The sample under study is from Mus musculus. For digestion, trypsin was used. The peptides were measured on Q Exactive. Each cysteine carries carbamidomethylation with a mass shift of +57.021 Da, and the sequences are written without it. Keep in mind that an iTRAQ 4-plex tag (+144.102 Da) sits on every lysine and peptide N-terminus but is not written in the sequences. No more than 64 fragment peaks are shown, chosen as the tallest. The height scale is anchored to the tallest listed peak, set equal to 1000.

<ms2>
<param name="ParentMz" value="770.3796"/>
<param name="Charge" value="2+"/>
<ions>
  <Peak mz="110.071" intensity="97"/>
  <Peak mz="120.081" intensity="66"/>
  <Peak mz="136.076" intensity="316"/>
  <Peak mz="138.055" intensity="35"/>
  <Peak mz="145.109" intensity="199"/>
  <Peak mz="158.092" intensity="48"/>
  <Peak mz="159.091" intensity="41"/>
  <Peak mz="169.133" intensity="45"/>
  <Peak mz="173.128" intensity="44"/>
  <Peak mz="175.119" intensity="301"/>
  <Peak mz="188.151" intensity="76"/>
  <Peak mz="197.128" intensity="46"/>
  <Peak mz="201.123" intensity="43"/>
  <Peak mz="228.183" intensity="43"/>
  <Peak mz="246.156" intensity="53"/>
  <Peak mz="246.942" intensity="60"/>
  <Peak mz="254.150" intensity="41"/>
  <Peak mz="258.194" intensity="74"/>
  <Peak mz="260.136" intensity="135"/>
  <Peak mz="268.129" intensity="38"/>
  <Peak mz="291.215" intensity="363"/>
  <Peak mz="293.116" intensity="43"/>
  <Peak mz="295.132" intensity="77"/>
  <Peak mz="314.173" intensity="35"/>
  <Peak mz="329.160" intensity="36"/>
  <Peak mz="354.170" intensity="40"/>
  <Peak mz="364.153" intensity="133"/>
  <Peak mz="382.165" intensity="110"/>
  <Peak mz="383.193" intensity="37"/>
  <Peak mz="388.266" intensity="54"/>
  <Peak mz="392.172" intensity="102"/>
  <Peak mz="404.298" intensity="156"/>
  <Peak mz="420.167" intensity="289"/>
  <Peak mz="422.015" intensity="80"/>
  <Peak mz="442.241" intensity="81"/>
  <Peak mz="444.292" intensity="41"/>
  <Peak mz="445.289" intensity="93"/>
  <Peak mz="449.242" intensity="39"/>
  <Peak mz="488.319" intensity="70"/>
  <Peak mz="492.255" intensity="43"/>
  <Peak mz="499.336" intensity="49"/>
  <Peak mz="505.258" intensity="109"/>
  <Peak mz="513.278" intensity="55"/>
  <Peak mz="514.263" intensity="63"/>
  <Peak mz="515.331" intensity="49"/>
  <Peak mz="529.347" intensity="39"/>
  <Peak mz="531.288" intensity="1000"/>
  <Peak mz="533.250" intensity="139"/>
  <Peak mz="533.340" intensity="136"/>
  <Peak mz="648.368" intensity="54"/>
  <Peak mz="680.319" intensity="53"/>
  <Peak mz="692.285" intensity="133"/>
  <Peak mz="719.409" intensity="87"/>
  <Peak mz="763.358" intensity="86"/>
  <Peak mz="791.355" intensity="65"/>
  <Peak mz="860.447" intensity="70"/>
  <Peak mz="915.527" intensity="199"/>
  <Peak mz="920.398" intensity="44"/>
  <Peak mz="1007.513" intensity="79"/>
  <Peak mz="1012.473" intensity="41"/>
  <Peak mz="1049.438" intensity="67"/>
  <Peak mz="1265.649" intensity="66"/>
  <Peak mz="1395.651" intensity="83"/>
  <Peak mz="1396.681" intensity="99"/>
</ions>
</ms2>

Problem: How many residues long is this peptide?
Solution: Residues: 12.

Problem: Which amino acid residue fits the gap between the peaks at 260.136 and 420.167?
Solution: Between the peaks lies a gap of 160.031, matching cysteine (C) with carbamidomethylation, for which the residue mass is 160.031.

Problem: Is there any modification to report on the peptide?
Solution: No modifications to list.

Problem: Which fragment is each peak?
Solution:
m/z 531.288: y5
m/z 175.119: y1
m/z 420.167: b2
m/z 145.109: tag ion
m/z 533.250: b3
m/z 260.136: b1
m/z 505.258: a3
m/z 392.172: a2
m/z 763.358: b5-H2O
m/z 1007.513: y9
m/z 860.447: y8
m/z 120.081: immonium F
m/z 514.263: y5-NH3
m/z 513.278: y5-H2O
m/z 680.319: b4
m/z 246.156: y2
m/z 158.092: y1-NH3

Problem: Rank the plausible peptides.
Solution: DCIFTIDPSTAR
Match probability: 0.99
Alternatives: none